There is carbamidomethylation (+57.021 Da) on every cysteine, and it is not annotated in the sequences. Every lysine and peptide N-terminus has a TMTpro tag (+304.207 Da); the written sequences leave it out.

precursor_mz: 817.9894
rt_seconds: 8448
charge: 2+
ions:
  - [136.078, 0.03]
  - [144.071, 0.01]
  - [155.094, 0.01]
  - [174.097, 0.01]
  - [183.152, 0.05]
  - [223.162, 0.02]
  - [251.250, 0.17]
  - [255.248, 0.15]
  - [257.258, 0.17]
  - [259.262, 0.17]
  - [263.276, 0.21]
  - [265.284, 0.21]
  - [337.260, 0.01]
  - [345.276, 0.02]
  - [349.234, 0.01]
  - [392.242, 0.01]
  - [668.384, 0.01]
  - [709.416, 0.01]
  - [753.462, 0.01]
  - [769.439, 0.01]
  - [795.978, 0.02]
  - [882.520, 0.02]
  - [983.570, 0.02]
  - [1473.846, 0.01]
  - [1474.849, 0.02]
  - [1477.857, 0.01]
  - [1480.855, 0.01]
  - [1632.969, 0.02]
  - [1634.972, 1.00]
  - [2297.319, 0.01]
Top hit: SLYTLTPLLGPR, fairly high, 90%
Mods: only the fixed ones
Molecular formula: C70[13C]7H128N16[15N]2O20
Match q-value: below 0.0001
Order not fixed by the main ion series: L2-Y3, P7-R12
Peak annotations:
immonium Y: 136.078
b(1)+: 392.242
b(3)+: 668.384
y(7)+: 753.462
b(4)+: 769.439
b(5)+: 882.520
b(6)+: 983.570
p+: 1634.972

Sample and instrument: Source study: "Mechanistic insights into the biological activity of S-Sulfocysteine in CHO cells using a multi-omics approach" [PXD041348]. The origin of the sample is Cricetulus griseus. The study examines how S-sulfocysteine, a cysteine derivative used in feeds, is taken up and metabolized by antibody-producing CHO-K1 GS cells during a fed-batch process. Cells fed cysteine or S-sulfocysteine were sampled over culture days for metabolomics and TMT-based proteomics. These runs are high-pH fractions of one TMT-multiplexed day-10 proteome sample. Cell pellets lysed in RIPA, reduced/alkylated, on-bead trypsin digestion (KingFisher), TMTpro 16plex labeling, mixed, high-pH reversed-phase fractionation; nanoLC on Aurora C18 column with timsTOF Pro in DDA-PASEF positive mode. The sample: run type: fraction series; strain: CHO-K1 GS; material: cells; extract: tryptic peptides, high pH reversed-phase fraction; fraction: fraction 4. Protease for the digest: trypsin. Instrument = timsTOF Pro.